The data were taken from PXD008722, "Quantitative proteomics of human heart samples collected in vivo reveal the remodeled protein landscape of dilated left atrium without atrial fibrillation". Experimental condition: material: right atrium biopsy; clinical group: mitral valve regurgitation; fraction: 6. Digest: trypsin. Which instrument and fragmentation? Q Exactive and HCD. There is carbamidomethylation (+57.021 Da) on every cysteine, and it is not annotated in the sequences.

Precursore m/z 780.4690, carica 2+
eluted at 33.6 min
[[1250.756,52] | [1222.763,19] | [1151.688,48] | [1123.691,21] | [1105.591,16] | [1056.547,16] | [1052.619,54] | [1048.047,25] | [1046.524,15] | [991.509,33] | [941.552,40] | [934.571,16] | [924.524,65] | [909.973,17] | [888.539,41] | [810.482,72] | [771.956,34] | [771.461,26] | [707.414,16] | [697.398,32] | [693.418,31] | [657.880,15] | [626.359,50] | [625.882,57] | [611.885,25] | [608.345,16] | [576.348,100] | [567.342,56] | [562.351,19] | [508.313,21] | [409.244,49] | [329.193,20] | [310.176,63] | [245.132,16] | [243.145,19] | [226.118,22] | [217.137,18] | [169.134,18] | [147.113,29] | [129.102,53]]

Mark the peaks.
147.113 -> y1, 310.176 -> y2, 409.244 -> y3, 508.313 -> y4, 934.571 -> y8, 626.359 -> b5, 697.398 -> b6, 810.482 -> b7, 924.524 -> b8, 1052.619 -> b9, 1151.688 -> b10, 576.348 -> b10²⁺, 1250.756 -> b11, 625.882 -> b11²⁺, 707.414 -> b12²⁺, 129.102 -> y1-H2O, 608.345 -> b5-H2O, 567.342 -> b10-H2O²⁺, 1123.691 -> a10, 1222.763 -> a11, 771.461 -> prec-H2O²⁺, 771.956 -> prec-NH3²⁺, 243.145 -> NK internal

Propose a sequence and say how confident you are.
1. RQIIDAINKVVYK [very strong]